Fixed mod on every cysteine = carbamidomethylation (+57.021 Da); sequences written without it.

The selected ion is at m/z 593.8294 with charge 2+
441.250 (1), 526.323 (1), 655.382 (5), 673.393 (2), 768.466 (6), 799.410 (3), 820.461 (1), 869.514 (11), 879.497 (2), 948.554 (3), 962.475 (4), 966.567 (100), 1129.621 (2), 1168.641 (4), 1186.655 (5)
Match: GYPTIK(hib)FFK (moderate); or GYPTLK(hib)FFK (very low)
Neutral mass: 1185.644 Da
Fragment ions for the leading candidate: y3+ (441.25) | internal PTIK(hib) (526.32) | y4+ (655.38) | internal PTIK(hib)F (673.39) | y5+ (768.47) | internal PTIK(hib)FF (820.46) | y6+ (869.51) | y7-H2O+ (948.55) | y7+ (966.57) | y8+ (1129.62) | precursor+ (1186.66)

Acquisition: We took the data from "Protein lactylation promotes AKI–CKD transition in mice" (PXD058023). Origin (species): Mus musculus. Experimental condition: material: kidney. The protease used was trypsin. Acquired on timsTOF Pro. Processing: isotope clusters collapsed and converted to charge 1; other peaks left as measured.